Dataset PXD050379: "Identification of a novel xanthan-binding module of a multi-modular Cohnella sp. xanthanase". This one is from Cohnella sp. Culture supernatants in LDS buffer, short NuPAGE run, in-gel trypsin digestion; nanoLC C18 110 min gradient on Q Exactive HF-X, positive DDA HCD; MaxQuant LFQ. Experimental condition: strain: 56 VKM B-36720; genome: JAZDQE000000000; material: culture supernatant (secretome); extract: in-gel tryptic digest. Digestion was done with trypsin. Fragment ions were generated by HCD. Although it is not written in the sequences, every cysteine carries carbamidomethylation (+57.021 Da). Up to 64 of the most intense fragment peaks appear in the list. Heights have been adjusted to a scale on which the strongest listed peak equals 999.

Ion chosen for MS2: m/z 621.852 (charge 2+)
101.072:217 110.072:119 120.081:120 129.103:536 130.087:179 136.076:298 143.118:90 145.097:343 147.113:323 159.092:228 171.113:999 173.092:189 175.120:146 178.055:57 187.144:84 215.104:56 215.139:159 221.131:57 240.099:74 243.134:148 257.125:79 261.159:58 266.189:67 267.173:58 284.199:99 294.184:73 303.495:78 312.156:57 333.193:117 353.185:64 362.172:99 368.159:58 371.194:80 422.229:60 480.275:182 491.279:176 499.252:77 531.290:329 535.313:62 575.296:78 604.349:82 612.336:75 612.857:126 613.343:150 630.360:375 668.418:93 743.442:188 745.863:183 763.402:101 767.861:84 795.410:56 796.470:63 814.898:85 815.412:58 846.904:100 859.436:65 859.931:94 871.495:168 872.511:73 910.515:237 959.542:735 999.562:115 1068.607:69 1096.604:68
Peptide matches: {"SRTPIIAGNWK": "99%"}
Chemical formula: C56H91N17O15; Calculated mass: 1241.6881 Da; Share of listed intensity explained: 25%; Backbone bonds with an ion: 5 of 10; Measured neutral mass: 1241.689 Da; Stretches of unproven order: S1-R2, T3-I6, A7-G8
Assigned peaks: y(1)-H2O at 129.103, y(1)-NH3 at 130.087, y(1) at 147.113, imm(W) at 159.092, y(2) at 333.193, y(9)-H2O^2 at 491.279, y(5) at 575.296, p-NH3^2 at 613.343, b(6) at 668.418, b(8) at 796.470, b(9) at 910.515, y(9) at 999.562, a(10) at 1068.607, b(10) at 1096.604